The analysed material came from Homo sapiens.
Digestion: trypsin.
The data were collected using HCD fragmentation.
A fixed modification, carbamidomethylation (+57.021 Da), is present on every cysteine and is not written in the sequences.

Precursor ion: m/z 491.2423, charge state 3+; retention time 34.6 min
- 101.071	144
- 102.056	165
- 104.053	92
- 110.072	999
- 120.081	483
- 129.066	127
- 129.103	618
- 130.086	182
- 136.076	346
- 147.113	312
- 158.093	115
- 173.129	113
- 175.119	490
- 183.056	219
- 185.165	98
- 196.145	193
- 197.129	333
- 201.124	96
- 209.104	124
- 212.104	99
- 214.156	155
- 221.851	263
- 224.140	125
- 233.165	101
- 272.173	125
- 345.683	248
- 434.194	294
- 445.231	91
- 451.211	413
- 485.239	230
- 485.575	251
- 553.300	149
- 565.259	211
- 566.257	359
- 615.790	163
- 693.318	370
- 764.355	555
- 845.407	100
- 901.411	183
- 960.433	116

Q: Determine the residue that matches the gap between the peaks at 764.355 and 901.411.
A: The gap equals 137.056 and corresponds to histidine (H), which has a residue mass of 137.059.

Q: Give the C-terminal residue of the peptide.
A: Arginine [R].

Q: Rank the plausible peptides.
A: {"QLVTEHAQMMQR": "secure"}

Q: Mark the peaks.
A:
110.072 H immonium
764.355 y6
175.119 y1
451.211 y7(2+)
693.318 y5
566.257 y9(2+)
485.575 precursor-H2O(3+) isotope
345.683 b6-H2O(2+)
485.239 precursor-H2O(3+)
565.259 y4
901.411 y7
102.056 E immonium
615.790 y10(2+)
214.156 a2
553.300 b5-H2O
101.071 a1
224.140 b2-H2O
209.104 int(HA)
158.093 y1-NH3
173.129 int(VT-CO)
201.124 int(VT)
104.053 M immonium
445.231 b8-H2O(2+)

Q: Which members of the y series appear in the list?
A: y1, y4, y5, y6, y7, y9 and y10.